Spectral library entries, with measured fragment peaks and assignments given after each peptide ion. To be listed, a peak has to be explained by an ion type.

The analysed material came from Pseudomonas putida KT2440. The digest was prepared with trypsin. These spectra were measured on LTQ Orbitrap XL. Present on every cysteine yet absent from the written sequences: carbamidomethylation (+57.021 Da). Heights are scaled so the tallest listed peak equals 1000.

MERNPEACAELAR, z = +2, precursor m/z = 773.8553
	175.119|672 y1
	359.238|384 y3
	417.191|190 b3
	531.232|371 b4
	635.305|57 y11-17^2
	643.816|1000 y11^2
	764.856|440 precursor-18^2
	765.349|577 precursor-17^2
	790.391|301 y7
	1016.479|578 y9
	1130.533|479 y10
	1188.490|341 b10
	1372.595|188 b12
Estimated confidence: high, 99%